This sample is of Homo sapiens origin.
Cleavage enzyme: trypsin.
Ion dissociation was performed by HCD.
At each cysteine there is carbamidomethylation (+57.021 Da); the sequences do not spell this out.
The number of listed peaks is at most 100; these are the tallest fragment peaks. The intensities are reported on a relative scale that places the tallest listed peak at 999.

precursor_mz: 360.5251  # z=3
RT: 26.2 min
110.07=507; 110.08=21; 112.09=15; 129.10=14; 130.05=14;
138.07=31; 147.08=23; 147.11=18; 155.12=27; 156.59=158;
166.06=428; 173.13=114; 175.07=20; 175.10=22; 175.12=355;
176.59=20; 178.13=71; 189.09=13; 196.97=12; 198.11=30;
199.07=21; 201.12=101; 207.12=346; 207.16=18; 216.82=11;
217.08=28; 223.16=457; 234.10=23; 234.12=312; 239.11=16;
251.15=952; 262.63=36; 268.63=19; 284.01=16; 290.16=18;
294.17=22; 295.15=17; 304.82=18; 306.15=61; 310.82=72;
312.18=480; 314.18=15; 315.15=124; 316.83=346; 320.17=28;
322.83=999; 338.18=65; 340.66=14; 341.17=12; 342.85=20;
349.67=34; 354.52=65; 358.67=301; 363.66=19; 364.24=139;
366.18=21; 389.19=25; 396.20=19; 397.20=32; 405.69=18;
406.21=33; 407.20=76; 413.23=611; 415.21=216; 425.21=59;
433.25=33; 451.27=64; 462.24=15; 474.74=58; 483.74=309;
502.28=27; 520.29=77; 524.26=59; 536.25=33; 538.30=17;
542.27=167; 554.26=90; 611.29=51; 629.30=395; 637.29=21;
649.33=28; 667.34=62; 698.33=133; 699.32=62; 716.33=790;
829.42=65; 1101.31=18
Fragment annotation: 175.12 [y1]; 312.18 [y2]; 156.59 [y2++]; 413.23 [y3]; 207.12 [y3++]; 542.27 [y4]; 629.30 [y5]; 315.15 [y5++]; 716.33 [y6]; 358.67 [y6++]; 829.42 [y7]; 415.21 [y7++]; 483.74 [y8++]; 322.83 [y8+++]; 251.15 [b2]; 364.24 [b3]; 451.27 [b4]; 538.30 [b5]; 667.34 [b6]; 294.17 [y2-H2O]; 295.15 [y2-NH3]; 396.20 [y3-NH3]; 198.11 [y3-H2O++]; 524.26 [y4-H2O]; 262.63 [y4-H2O++]; 611.29 [y5-H2O]; 306.15 [y5-H2O++]; 698.33 [y6-H2O]; 349.67 [y6-H2O++]; 406.21 [y7-H2O++]; 474.74 [y8-H2O++]; 433.25 [b4-H2O]; 520.29 [b5-H2O]; 649.33 [b6-H2O]; 223.16 [a2]; 354.52 [p-H2O+++]; 147.08 [int(SS-CO)]; 173.13 [int(LS-CO)]; 175.07 [int(SS)]; 189.09 [int(SE-CO)]; 199.07 [int(SE-H2O)]; 201.12 [int(LS)]; 217.08 [int(SE)]; 239.11 [int(TH)]; 320.17 [int(HLS-H2O)]; 338.18 [int(HLS)]; 425.21 [int(HLSS)]; 110.07 [H immonium]; 112.09 [R-NH3 immonium]
Best hit: IHLSSETHR
Estimated confidence: almost certain
Modified residues: none
Matched intensity: 81%
Observed mass: 1078.553 Da